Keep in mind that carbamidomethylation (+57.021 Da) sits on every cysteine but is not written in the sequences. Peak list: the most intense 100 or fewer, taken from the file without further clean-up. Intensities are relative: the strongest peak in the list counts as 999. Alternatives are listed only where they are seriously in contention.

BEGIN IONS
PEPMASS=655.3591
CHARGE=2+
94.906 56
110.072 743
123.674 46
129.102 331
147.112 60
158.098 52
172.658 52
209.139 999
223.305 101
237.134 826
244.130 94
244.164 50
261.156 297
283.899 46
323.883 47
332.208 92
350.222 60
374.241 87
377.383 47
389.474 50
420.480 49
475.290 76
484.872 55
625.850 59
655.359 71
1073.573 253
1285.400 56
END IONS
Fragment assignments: y1 (147.112), y2 (261.156), y3 (374.241), y4 (475.290), y9 (1073.573), b2 (237.134), b3 (350.222), y1-H2O (129.102), y2-NH3 (244.130), b3-H2O (332.208), a2 (209.139), parent^2 (655.359), imm H (110.072)
Leading candidate: HVIQDIETLNK, firm, 99%
PTMs: none | Formula: C57H96N16O19 | Protein match: 1,4-dihydroxy-6-naphtoate synthase (mqnD, A0A060HRK6) | Organism: Nitrososphaera viennensis | Measured neutral mass: 1308.704 Da

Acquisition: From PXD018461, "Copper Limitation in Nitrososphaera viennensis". The sample was prepared from Nitrososphaera viennensis EN76. The sample: strain: EN76; material: cells; treatment: copper limitation (TETA chelator); time: 13 days; extract: TRIzol protein extract. Enzymatic digestion was performed using trypsin. Spectra from Q Exactive Plus. Multiply charged fragments may be listed at their singly charged m/z, since the data were charge-deconvoluted.